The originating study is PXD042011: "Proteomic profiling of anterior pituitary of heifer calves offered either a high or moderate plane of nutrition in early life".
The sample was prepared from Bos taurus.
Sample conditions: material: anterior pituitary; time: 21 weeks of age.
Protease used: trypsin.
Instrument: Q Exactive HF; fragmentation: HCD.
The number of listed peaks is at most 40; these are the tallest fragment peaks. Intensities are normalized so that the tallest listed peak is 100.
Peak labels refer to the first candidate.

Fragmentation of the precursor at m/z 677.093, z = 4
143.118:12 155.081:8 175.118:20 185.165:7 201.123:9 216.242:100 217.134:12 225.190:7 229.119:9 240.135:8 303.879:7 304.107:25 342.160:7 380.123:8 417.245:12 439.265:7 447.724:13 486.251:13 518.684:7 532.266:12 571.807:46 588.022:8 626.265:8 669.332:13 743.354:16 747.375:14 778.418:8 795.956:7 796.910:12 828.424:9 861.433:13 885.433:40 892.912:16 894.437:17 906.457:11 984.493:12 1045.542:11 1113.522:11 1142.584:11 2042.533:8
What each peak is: 175.118 y1, 417.245 y3, 532.266 y4, 669.332 y5, 894.437 y7, 447.724 y7²⁺, 747.375 y12²⁺, 796.910 y13²⁺, 861.433 y14²⁺, 486.251 b4, 743.354 b6, 885.433 b8, 984.493 b9, 1113.522 b10, 906.457 b16²⁺, 240.135 b2-H2O
Rank 1: KEIDQEAAVEVSQLRDPQHDLER, probability 99%
Mods: none
Calculated monoisotopic mass: 2704.3416 Da
Intensity explained: 40%
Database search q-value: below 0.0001
From protein: Cytochrome b-c1 complex subunit Rieske, mitochondrial (UQCRFS1, P13272)
Organism: Bos taurus
Residues the ladder does not order: K1-D4, Q5-E6, S12-D16, P17-Q18, L21-E22